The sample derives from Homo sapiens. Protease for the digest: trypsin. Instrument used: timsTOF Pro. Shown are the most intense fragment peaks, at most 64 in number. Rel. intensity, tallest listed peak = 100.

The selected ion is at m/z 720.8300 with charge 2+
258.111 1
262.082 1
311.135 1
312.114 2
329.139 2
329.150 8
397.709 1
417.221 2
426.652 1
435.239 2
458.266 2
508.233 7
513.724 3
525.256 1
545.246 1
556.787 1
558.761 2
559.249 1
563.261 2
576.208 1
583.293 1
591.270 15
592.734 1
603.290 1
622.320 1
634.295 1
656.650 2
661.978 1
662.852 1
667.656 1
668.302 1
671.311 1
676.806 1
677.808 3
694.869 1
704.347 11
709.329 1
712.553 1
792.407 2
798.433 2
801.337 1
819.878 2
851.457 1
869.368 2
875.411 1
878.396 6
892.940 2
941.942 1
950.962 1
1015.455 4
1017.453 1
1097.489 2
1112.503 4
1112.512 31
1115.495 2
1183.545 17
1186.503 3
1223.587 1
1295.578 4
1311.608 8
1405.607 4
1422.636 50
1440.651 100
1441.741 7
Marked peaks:
417.221	y4
591.270	y5
704.347	y6
878.396	y7
1015.455	y8
508.233	y8++
1112.512	y9
1183.545	y10
1311.608	y11
258.111	b2
329.150	b3
563.261	b5
311.135	b3-H2O
312.114	b3-NH3
545.246	b5-H2O
1440.651	parent
Top hit: EQAPHC[Propionamide]IC[Propionamide]ANGR
Confidence in the match: high, 99%
Precursor mass error: +3.9 ppm
Explained intensity: 62%
Cleavages seen: 8 of 11
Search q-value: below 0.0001
Organism: Homo sapiens